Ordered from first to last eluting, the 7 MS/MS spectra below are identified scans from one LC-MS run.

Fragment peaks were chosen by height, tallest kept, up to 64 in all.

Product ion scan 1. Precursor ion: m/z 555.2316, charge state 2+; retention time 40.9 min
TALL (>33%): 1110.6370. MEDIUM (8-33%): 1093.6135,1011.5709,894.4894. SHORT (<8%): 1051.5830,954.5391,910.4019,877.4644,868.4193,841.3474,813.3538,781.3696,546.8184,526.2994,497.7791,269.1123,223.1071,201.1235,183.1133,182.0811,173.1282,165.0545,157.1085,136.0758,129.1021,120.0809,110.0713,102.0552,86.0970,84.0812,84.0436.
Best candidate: SYRSMSESY (probable)
Monoisotopic mass: 1108.4495 Da; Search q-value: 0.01; Source protein: Retinoblastoma-like protein 2 (RBL2, Q08999); Organism: Homo sapiens; Measured neutral mass: 1108.449 Da; Residues whose order the peaks leave open: S1-E7
Peak assignments:
- 84.04: imm E-18
- 102.06: imm E
- 136.08: imm Y
- 182.08: y1
- 223.11: a2
- 269.11: y2
- 813.35: a7
- 841.35: b7

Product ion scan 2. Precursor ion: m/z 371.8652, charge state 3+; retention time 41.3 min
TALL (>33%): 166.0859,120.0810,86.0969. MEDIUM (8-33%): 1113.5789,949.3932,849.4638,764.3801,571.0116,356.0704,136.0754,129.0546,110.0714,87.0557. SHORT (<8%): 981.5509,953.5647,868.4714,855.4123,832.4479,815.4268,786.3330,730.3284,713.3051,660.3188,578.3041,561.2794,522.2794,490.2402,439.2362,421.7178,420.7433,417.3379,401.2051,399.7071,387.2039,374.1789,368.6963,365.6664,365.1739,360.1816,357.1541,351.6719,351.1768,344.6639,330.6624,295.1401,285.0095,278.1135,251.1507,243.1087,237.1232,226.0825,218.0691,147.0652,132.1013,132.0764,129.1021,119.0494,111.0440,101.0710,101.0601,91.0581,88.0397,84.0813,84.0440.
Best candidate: NQKQQHLAF (secure)
Monoisotopic mass: 1112.5727 Da; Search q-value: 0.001; Source protein: Pre-rRNA-processing protein TSR1 homolog (TSR1, Q2NL82); Organism: Homo sapiens; Measured neutral mass: 1112.574 Da; Residues whose order the peaks leave open: N1-Q2, K3-H6
Peak assignments:
- 84.04: imm Q-17
- 84.08: imm K-17
- 86.10: imm L/I
- 87.06: a1
- 101.07: imm Q
- 110.07: imm H
- 120.08: imm F
- 166.09: y1
- 226.08: b2-17
- 237.12: y2
- 243.11: b2
- 251.15: HL internal
- 374.18: b6-17^2
- 439.24: b7^2
- 522.28: KQQH internal
- 764.38: b6
- 1113.58: p

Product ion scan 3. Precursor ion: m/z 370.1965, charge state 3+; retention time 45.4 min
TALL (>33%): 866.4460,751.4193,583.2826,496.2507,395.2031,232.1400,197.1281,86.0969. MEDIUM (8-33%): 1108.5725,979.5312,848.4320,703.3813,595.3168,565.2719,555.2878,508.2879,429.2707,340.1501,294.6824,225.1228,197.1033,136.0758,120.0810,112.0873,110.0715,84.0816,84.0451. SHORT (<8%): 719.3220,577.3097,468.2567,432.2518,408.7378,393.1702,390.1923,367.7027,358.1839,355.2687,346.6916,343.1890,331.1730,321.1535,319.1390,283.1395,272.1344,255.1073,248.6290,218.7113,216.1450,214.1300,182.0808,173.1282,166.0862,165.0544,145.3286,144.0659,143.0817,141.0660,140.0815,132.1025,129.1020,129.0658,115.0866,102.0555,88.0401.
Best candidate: ELDRSLGRY (secure)
Monoisotopic mass: 1107.5673 Da; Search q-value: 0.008; Source protein: Disheveled-associated activator of morphogenesis 2 (DAAM2, Q86T65); Organism: Homo sapiens; Measured neutral mass: 1107.568 Da; Residues whose order the peaks leave open: G7-R8
Peak assignments:
- 84.05: imm E-18
- 86.10: imm L/I
- 88.04: imm D
- 102.06: a1
- 112.09: imm R-17
- 136.08: imm Y
- 182.08: y1
- 214.13: GR internal
- 225.12: b2-18
- 248.63: b4-18^2
- 272.13: DR internal
- 321.15: y2-17
- 340.15: b3-18
- 367.70: y6-17^2
- 395.20: y3
- 496.25: b4-18
- 508.29: y4
- 577.31: y5-18
- 583.28: b5-18
- 595.32: y5
- 751.42: y6
- 848.43: y7-18
- 866.45: y7
- 979.53: y8
- 1108.57: p

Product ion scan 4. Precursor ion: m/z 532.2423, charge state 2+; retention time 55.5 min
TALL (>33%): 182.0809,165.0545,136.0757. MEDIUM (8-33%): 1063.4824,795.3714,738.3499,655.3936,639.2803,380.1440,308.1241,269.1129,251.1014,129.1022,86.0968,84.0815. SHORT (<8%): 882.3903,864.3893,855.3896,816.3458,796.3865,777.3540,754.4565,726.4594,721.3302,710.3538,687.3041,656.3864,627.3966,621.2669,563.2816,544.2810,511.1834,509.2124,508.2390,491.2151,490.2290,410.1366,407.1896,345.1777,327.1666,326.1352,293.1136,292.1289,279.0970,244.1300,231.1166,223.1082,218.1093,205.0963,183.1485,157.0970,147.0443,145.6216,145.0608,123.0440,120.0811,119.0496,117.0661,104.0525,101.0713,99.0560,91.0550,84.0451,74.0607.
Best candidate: KTDYMVGSY (secure)
Monoisotopic mass: 1062.4692 Da; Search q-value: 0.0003; Source protein: Rho GDP-dissociation inhibitor 1 (ARHGDIA, P52565); Organism: Homo sapiens; Measured neutral mass: 1062.470 Da; Residues whose order the peaks leave open: K1-D3
Peak assignments:
- 74.06: imm T
- 84.08: imm K-17
- 104.05: imm M
- 117.07: GS-28 internal
- 129.10: VG-28 internal
- 136.08: imm Y
- 145.06: GS internal
- 157.10: VG internal
- 182.08: y1
- 231.12: MV internal
- 244.13: VGS internal
- 251.10: y2-18
- 269.11: y2
- 279.10: DY internal
- 308.12: y3-18
- 326.14: y3
- 327.17: b3-18
- 345.18: b3
- 380.14: TDY internal
- 407.19: y4-18
- 410.14: DYM internal
- 490.23: b4-18
- 491.22: b4-17
- 508.24: b4
- 511.18: TDYM internal
- 621.27: b5-18
- 639.28: b5
- 710.35: a6
- 721.33: b6-17
- 738.35: b6
- 777.35: b7-18
- 795.37: b7
- 864.39: b8-18
- 1063.48: p

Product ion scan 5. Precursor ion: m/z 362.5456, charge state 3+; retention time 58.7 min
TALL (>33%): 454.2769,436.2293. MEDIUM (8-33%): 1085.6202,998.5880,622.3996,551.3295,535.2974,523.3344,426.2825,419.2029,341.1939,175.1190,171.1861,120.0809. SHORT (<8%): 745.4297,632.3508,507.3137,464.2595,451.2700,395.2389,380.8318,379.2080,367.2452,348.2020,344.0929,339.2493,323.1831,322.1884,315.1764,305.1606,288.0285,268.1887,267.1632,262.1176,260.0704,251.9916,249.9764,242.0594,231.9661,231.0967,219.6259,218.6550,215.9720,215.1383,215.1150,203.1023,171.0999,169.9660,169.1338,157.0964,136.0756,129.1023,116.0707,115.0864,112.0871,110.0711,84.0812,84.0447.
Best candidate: SPRLPVGGFR (secure)
Monoisotopic mass: 1084.6142 Da; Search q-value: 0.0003; Source protein: E3 ubiquitin-protein ligase TRIP12 (TRIP12, Q14669); Organism: Homo sapiens; Measured neutral mass: 1084.615 Da; Residues whose order the peaks leave open: none
Peak assignments:
- 112.09: imm R-17
- 120.08: imm F
- 157.10: a2
- 171.10: b3^2
- 175.12: y1
- 262.12: GGF internal
- 267.16: b5-18^2
- 305.16: y2-17
- 322.19: y2
- 323.18: b3-18
- 341.19: b3
- 367.25: PRL internal
- 379.21: y3
- 419.20: y4-17
- 426.28: a4
- 436.23: y4
- 451.27: y8^2
- 454.28: b4
- 523.33: a5
- 535.30: y5
- 551.33: b5
- 632.35: y6
- 745.43: y7
- 998.59: y9
- 1085.62: p

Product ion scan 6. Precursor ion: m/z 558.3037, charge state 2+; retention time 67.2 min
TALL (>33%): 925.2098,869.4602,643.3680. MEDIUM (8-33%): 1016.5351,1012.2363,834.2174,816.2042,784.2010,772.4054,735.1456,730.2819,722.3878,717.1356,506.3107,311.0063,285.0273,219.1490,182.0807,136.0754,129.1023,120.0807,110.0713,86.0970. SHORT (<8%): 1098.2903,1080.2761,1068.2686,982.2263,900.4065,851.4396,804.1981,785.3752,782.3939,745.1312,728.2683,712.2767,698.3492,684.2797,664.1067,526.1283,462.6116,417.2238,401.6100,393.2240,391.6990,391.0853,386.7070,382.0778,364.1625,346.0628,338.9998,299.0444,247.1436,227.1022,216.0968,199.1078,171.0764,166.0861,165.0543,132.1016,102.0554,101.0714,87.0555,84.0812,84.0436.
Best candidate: VFPEHLARF (secure)
Monoisotopic mass: 1114.5924 Da; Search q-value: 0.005; Source protein: Serine/threonine-protein kinase LATS2 (LATS2, Q9NRM7); Organism: Homo sapiens; Measured neutral mass: 1114.593 Da; Residues whose order the peaks leave open: A7-R8
Peak assignments:
- 84.04: imm E-18
- 86.10: imm L/I
- 102.06: imm E
- 110.07: imm H
- 120.08: imm F
- 166.09: y1
- 199.11: PE-28 internal
- 219.15: a2
- 227.10: PE internal
- 247.14: b2
- 364.16: PEH internal
- 386.71: y6^2
- 393.22: y3
- 506.31: y4
- 643.37: y5
- 772.41: y6
- 851.44: y7-18
- 869.46: y7
- 1016.54: y8

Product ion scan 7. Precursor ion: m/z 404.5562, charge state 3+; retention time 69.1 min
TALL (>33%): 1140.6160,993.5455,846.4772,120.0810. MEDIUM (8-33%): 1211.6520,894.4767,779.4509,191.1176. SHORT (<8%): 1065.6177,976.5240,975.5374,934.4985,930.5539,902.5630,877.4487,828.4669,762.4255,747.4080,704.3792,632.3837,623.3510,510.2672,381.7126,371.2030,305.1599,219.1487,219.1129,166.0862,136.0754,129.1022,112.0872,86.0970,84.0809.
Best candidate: AFRFSDLRSL (probable)
Monoisotopic mass: 1210.6459 Da; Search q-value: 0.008; Source protein: TPR and ankyrin repeat-containing protein 1 (TRANK1, O15050); Organism: Homo sapiens; Measured neutral mass: 1210.647 Da; Residues whose order the peaks leave open: R3-S5, D6-R8, S9-L10
Peak assignments:
- 86.10: imm L/I
- 112.09: imm R-17
- 120.08: imm F
- 191.12: a2
- 219.11: b2
- 305.16: b5^2
- 975.54: y8-18
- 976.52: y8-17
- 993.55: b8
- 1140.62: y9
- 1211.65: p

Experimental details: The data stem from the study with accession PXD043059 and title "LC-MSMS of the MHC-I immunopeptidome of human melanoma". The specimen is from Homo sapiens. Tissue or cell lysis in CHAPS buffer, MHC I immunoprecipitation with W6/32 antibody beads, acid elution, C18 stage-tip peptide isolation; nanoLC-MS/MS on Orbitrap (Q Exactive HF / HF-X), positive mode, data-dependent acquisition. The sample: extract: MHC class I immunoprecipitated peptides. Digestion enzyme: none used.